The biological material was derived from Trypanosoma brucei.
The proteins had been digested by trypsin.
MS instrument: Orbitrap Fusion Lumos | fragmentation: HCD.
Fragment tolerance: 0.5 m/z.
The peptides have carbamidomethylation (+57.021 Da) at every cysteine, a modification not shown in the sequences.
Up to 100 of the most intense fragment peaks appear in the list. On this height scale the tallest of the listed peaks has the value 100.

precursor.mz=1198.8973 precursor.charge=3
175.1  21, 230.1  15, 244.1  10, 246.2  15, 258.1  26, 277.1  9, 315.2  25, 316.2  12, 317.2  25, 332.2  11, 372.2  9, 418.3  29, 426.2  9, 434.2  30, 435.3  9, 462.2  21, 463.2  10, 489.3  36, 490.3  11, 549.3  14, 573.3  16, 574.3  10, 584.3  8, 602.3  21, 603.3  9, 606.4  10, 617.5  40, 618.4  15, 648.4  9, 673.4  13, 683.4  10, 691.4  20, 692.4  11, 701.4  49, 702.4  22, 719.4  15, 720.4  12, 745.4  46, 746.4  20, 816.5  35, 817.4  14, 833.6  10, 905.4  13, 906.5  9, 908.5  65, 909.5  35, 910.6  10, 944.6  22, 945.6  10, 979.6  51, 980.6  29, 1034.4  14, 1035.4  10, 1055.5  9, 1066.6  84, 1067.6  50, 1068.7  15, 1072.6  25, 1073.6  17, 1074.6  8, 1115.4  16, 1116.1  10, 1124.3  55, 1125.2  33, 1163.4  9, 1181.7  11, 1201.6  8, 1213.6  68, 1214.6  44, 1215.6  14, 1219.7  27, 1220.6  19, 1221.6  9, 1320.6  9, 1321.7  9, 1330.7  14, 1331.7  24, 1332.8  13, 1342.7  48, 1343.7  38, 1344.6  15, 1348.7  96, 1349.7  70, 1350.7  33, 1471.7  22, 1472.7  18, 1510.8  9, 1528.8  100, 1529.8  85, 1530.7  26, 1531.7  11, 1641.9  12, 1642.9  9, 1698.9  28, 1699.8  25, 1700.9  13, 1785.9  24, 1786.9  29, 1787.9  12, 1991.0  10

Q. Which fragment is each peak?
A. 175.1 -> y_1+, 246.2 -> y_2+, 317.2 -> y_3+, 418.3 -> y_4+, 489.3 -> y_5+, 617.5 -> y_6+, 745.4 -> y_7+, 908.5 -> y_8+, 979.6 -> y_9+, 1066.6 -> y_10+, 1213.6 -> y_11+, 1342.7 -> y_12+, 1471.7 -> y_13+, 1528.8 -> y_14+, 1641.9 -> y_15+, 1698.9 -> y_16+, 1785.9 -> y_17+, 1124.3 -> y_21++, 602.3 -> b_6+, 701.4 -> b_7+, 816.5 -> b_8+, 944.6 -> b_9+, 1072.6 -> b_10+, 1219.7 -> b_11+, 1348.7 -> b_12+, 905.4 -> b_16++, 584.3 -> b_6-H2O+, 683.4 -> b_7-H2O+, 1055.5 -> b_10-NH3+, 1201.6 -> b_11-H2O+, 1330.7 -> b_12-H2O+, 1331.7 -> b_12-NH3+, 673.4 -> a_7+, 490.3 -> y_5+ M+1, 603.3 -> b_6+ M+1, 618.4 -> y_6+ M+1, 702.4 -> b_7+ M+1, 746.4 -> y_7+ M+1, 817.4 -> b_8+ M+1, 909.5 -> y_8+ M+1, 945.6 -> b_9+ M+1, 980.6 -> y_9+ M+1, 1067.6 -> y_10+ M+1, 1073.6 -> b_10+ M+1, 1214.6 -> y_11+ M+1, 1220.6 -> b_11+ M+1, 1332.8 -> b_12-NH3+ M+1, 1343.7 -> y_12+ M+1, 1349.7 -> b_12+ M+1, 1472.7 -> y_13+ M+1, 1529.8 -> y_14+ M+1, 1642.9 -> y_15+ M+1, 1699.8 -> y_16+ M+1, 1786.9 -> y_17+ M+1

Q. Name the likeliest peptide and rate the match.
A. KGDTSLVDQQFEPCGFSGLGEEFSAYQQATAAR - 0.99